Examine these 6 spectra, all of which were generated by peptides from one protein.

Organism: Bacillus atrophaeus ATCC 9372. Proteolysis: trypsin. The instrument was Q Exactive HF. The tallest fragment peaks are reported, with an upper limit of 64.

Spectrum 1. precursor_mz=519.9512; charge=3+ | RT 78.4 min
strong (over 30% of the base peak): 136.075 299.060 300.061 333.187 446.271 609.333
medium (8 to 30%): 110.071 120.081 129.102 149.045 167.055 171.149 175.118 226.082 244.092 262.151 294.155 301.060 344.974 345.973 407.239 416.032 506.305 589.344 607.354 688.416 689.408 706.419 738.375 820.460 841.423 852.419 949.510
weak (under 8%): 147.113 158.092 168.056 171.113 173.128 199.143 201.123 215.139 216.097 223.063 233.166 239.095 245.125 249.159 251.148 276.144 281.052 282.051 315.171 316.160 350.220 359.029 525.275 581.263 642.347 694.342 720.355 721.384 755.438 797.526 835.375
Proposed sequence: GVHIVTVNEYLASR
Chance of being right: 0.99
Marked peaks: {"immonium H": 110.071, "a2+": 129.102, "immonium Y": 136.075, "y1-NH3+": 158.092, "VT-CO internal": 173.128, "y1+": 175.118, "VT internal": 201.123, "NE-CO internal": 216.097, "NE-H2O internal": 226.082, "NE internal": 244.092, "y2-NH3+": 245.125, "HI internal": 251.148, "y2+": 262.151, "b3-H2O+": 276.144, "b3+": 294.155, "y3-NH3+": 316.160, "y3+": 333.187, "VHI internal": 350.220, "b4+": 407.239, "y4+": 446.271, "b5+": 506.305, "b6-H2O+": 589.344, "b6+": 607.354, "y5+": 609.333, "b7-H2O+": 688.416, "b7+": 706.419, "y6+": 738.375, "b8+": 820.460, "y7+": 852.419, "b9+": 949.510}

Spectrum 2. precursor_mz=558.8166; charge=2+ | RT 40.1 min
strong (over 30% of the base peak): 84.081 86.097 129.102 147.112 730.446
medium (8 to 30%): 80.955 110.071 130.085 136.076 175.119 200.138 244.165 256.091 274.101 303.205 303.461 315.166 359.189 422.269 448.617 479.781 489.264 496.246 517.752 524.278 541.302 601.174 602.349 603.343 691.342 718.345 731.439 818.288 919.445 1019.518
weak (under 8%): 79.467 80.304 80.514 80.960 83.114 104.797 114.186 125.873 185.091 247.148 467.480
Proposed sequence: GTDIKLGEGVK
Chance of being right: 0.99
Marked peaks: {"immonium K-NH3": 84.081, "immonium L/I": 86.097, "y1-H2O+": 129.102, "y1-NH3+": 130.085, "y1+": 147.112, "b3-H2O+": 256.091, "b3+": 274.101, "y3+": 303.205, "y8++": 422.269, "y9++": 479.781, "y5+": 489.264, "y6+": 602.349, "y7+": 730.446}

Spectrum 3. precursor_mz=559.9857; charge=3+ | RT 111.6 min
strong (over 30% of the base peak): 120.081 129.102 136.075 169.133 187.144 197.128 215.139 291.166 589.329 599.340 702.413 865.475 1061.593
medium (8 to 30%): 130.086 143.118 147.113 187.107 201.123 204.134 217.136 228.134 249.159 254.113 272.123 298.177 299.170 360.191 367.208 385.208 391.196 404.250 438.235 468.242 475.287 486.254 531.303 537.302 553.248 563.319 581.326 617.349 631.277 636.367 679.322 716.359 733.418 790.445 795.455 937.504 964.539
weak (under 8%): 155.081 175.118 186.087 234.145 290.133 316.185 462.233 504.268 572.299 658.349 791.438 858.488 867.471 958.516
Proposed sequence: TLTSTLPVYLNALSGK
Chance of being right: 0.99
Marked peaks: {"y1-H2O+": 129.102, "y1-NH3+": 130.086, "immonium Y": 136.075, "y1+": 147.113, "NA internal": 186.087, "y2-NH3+": 187.107, "a2+": 187.144, "b2-H2O+": 197.128, "LS internal": 201.123, "y2+": 204.134, "b2+": 215.139, "LN internal": 228.134, "TST-H2O internal": 272.123, "TST internal": 290.133, "y3+": 291.166, "b3-H2O+": 298.177, "LNA internal": 299.170, "b3+": 316.185, "PVY internal": 360.191, "b4-H2O+": 385.208, "YLN internal": 391.196, "y4+": 404.250, "YLNA internal": 462.233, "y5+": 475.287, "b5-H2O+": 486.254, "b5+": 504.268, "y10++": 531.303, "y6-NH3+": 572.299, "y6+": 589.329, "b6-H2O+": 599.340, "b6+": 617.349, "y7+": 702.413, "b8-H2O+": 795.455, "y8+": 865.475, "b9-H2O+": 958.516, "y9+": 964.539, "y10+": 1061.593}
Probably mixed in: LMQEEIFGPVVGFSK [z=3] - y2+ 234.145, y4+ 438.235, y5+ 537.302, b5+ 631.277, y6+ 636.367, y7+ 733.418, y8+ 790.445

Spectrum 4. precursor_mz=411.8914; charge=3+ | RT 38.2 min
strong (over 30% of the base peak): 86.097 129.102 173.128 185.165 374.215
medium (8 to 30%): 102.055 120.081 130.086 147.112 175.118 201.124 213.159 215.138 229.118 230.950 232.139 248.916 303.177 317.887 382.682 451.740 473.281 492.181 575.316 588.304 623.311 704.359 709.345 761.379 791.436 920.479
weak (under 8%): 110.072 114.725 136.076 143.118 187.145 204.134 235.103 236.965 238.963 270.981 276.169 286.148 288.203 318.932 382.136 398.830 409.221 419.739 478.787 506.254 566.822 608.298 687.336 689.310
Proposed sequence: FKAVAEDVAQR
Chance of being right: 0.98
Marked peaks: {"immonium E": 102.055, "immonium F": 120.081, "y1+": 175.118, "b2+": 276.169, "y2-NH3+": 286.148, "y2+": 303.177, "y3+": 374.215, "y4+": 473.281, "y5+": 588.304, "b7+": 761.379}

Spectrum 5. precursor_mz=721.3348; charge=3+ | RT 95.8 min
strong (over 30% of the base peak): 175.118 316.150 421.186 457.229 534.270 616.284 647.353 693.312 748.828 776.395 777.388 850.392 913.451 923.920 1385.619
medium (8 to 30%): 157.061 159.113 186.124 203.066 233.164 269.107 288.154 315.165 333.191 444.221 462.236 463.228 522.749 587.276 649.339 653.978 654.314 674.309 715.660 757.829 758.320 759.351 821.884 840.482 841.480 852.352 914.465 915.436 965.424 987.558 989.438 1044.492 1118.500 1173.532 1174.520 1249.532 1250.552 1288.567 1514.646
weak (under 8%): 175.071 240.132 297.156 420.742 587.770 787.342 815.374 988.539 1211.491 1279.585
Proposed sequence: SDIFGKEPDEMHELIMDR
Chance of being right: 0.99
Marked peaks: {"a2+": 175.071, "y1+": 175.118, "GK internal": 186.124, "b2+": 203.066, "MH internal": 269.107, "a3+": 288.154, "GKE-H2O internal": 297.156, "GKE internal": 315.165, "b3+": 316.150, "FGK internal": 333.191, "y3+": 421.186, "y7++": 457.229, "FGKE internal": 462.236, "b4+": 463.228, "y8++": 522.749, "y4+": 534.270, "y9++": 587.276, "y15+++": 616.284, "y5+": 647.353, "y16+++": 653.978, "y16+++ M+1": 654.314, "y11++": 693.312, "precursor-NH3+++": 715.660, "y12-H2O++": 748.828, "y12++": 757.829, "b13++": 758.320, "y6+": 776.395, "b7+": 777.388, "y13++": 821.884, "y14++": 850.392, "y7+": 913.451, "y15++": 923.920, "b9+": 989.438, "y8+": 1044.492, "b10+": 1118.500, "y9+": 1173.532, "b11+": 1249.532, "y10+": 1288.567, "y11+": 1385.619, "y12+": 1514.646}

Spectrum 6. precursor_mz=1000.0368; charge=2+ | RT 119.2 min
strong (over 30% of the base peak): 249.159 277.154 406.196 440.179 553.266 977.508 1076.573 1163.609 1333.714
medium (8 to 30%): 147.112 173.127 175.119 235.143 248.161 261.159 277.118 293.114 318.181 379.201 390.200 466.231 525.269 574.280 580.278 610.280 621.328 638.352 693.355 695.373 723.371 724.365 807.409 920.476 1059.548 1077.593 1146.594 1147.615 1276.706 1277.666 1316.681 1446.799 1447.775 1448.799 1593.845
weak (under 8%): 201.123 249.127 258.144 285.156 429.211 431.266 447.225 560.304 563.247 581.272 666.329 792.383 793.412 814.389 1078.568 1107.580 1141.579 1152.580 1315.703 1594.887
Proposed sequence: IYEFLGLSVGLNLNSMTK
Chance of being right: 0.99
Marked peaks: {"y1+": 147.112, "LS-CO internal": 173.127, "LS internal": 201.123, "y2+": 248.161, "a2+": 249.159, "GLS internal": 258.144, "FL internal": 261.159, "EF internal": 277.118, "b2+": 277.154, "GLN internal": 285.156, "YE internal": 293.114, "FLG internal": 318.181, "y3+": 379.201, "EFL internal": 390.200, "b3+": 406.196, "NLNS internal": 429.211, "FLGL internal": 431.266, "YEF internal": 440.179, "EFLG internal": 447.225, "y4+": 466.231, "a4+": 525.269, "b4+": 553.266, "y5-NH3+": 563.247, "y5+": 580.278, "y6+": 693.355, "a6+": 695.373, "b6+": 723.371, "y7+": 807.409, "y8+": 920.476, "y9+": 977.508, "y10-NH3+": 1059.548, "y10+": 1076.573, "y11-NH3+": 1146.594, "y11+": 1163.609, "y12+": 1276.706, "y13-H2O+": 1315.703, "y13-NH3+": 1316.681, "y13+": 1333.714, "y14+": 1446.799, "y15+": 1593.845}

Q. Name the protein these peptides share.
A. Protein translocase subunit SecA (secA, A0ABM5M1H7).

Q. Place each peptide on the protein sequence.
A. TLTSTLPVYLNALSGK (107-122), GVHIVTVNEYLASR (123-136), IYEFLGLSVGLNLNSMTK (144-161), FKAVAEDVAQR (415-425), GTDIKLGEGVK (490-500), SDIFGKEPDEMHELIMDR (674-691).

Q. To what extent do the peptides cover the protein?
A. They cover 88 of 841 residues (10%).